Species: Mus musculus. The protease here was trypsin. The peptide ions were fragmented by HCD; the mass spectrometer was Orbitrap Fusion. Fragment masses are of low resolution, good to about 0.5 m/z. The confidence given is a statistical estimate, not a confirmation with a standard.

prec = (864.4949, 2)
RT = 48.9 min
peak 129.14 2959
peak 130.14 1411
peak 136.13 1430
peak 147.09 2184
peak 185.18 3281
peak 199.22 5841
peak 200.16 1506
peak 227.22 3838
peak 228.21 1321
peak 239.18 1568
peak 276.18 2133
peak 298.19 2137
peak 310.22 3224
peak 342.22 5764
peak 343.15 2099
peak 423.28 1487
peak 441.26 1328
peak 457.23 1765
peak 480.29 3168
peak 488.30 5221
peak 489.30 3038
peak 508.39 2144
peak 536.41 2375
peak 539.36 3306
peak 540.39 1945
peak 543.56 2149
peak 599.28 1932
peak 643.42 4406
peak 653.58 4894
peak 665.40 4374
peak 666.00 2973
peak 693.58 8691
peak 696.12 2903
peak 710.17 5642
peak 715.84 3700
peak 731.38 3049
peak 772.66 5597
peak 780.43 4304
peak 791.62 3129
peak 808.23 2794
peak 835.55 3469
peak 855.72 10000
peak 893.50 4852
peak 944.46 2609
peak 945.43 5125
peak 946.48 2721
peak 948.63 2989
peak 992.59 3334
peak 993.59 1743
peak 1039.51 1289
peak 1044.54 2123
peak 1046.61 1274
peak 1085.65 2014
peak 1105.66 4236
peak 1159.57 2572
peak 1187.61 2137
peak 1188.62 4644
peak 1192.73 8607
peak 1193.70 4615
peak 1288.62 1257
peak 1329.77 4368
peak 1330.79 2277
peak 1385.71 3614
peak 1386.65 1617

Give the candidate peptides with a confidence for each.
1. LALTHSLVLHYGLYK, probability 99%

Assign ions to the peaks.
129.14 y1-H2O; 136.13 Imm-Y; 147.09 y1; 185.18 b2; 298.19 b3; 310.22 y2; 423.28 y3; 480.29 y4; 508.39 a5; 536.41 b5; 543.56 b10++; 643.42 y5; 653.58 b12++; 665.40 y11++; 710.17 b13++; 715.84 y12++; 772.66 y13++; 780.43 y6; 791.62 b14++; 808.23 y14++; 835.55 b8; 855.72 precursor-H2O++; 893.50 y7; 948.63 b9; 992.59 y8; 993.59 y8 iso1; 1085.65 b10; 1105.66 y9; 1192.73 y10; 1193.70 y10 iso1; 1329.77 y11; 1330.79 y11 iso1

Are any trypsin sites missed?
Zero.

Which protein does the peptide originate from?
Histone deacetylase 3 (Hdac3, O88895), residues 29 to 43.

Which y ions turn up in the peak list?
y1, y2, y3, y4, y5, y6, y7, y8, y9, y10, y11, y12, y13 and y14.